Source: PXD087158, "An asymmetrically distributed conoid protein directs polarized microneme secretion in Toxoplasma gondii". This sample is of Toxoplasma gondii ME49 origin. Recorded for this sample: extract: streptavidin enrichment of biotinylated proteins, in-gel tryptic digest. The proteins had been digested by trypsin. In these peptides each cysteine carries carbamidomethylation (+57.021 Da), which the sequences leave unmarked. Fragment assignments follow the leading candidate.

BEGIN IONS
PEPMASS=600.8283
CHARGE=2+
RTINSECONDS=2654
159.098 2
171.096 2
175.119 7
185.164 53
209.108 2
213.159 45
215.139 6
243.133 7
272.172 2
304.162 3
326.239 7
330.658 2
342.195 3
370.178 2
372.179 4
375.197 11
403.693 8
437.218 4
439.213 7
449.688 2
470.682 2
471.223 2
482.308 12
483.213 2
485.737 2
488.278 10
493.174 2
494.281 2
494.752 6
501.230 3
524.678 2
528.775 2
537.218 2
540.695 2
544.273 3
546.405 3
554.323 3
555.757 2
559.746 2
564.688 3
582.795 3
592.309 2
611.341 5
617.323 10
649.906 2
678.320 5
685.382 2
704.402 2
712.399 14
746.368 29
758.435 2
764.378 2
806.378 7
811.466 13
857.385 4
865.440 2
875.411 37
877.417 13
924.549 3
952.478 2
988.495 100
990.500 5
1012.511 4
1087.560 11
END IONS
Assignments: {"175.119": "y1", "185.164": "a2", "213.159": "b2", "215.139": "int(LE-CO)", "243.133": "int(LE)", "304.162": "y2", "326.239": "b3", "375.197": "y3", "488.278": "y4", "494.752": "y8++", "592.309": "p-NH3++", "617.323": "y5", "746.368": "y6", "875.411": "y7", "988.495": "y8", "1087.560": "y9"}
ID: IVLEEELAER (confidence 99%)
Molecular formula: C52H89N13O19 | Calculated monoisotopic mass: 1199.6398 Da | Error: +1.9 ppm | Backbone bonds with an ion: 9 of 9 | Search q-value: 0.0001 | Protein: ATPase, AAA family protein (TGME49_234420, A0A125YNK2) | Protein positions: 313-322 | Species: Toxoplasma gondii | Neutral mass: 1199.642 Da | Order not fixed by the main ion series: none